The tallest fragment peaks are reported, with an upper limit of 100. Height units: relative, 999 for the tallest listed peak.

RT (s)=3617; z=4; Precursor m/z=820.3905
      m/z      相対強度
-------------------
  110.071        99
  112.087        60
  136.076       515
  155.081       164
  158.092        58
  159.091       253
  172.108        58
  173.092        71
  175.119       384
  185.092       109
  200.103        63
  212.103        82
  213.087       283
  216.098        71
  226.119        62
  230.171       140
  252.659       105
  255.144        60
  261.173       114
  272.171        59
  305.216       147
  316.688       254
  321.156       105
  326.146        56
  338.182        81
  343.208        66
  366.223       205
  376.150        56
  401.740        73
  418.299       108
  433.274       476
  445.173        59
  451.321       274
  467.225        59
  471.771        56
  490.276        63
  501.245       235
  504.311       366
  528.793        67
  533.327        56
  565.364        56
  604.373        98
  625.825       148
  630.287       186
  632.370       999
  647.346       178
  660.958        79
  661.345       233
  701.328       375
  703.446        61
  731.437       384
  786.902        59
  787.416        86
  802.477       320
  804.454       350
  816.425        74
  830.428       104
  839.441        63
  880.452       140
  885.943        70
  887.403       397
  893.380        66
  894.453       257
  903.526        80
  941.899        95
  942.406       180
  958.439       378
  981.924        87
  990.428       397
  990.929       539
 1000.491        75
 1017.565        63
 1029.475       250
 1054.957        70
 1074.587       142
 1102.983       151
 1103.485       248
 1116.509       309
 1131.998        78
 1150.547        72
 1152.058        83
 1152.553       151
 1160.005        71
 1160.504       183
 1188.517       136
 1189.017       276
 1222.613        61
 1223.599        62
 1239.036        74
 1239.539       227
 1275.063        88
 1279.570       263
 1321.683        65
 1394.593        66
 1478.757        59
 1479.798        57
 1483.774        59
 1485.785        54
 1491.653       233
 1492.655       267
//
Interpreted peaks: nothing assigned
Leading candidate: no reliable match
Observed mass: 3277.533 Da

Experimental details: In terms of species, the sample is from Homo sapiens. The sample: material: cells. Protein cleavage by trypsin. Peptide fragmentation: HCD.